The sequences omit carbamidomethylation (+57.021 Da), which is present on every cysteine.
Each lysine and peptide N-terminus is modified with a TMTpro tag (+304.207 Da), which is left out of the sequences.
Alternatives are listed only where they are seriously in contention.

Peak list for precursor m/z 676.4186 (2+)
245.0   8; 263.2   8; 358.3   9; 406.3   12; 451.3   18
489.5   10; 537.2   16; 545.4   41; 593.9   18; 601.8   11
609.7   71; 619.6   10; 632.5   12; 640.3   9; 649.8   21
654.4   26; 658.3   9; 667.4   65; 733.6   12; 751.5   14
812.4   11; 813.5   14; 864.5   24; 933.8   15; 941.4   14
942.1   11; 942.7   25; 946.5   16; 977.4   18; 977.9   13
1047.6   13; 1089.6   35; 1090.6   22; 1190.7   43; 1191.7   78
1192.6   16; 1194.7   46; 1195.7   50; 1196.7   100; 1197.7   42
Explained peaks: 245.0 y(2)-NH3 or y(4)++; 406.3 b(1); 632.5 b(3); 667.4 precursor-H2O++; 733.6 b(4); 864.5 b(5); 946.5 y(8); 977.4 b(6)
Putative peptide: TILTMLLSR (confident)
Modifications: only the fixed ones | Cleavages seen: 5 of 8 | Protein: Cullin-9 (Cul9, Q80TT8) | Order taken from the database: L7-R9

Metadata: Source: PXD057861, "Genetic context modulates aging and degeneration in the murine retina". Derived from Mus musculus. Half retinas extracted in methanol:acetonitrile:water, protein pellets resolubilized, reduced, alkylated, trypsin digested, C18 cleaned, TMTpro 16-plex labelled with pooled carrier; nanoLC 180 min on Orbitrap Eclipse with FAIMS, SPS MS3 real-time search, positive mode. Sample details: material: retina; mixed conditions: nine mouse strains at 4, 12 and 18 months, both sexes, plus pooled carrier channel. For digestion, trypsin was used. For these measurements the instrument was Orbitrap Eclipse and fragmentation was done by CID. MS2 resolution: low (0.5 m/z tolerance).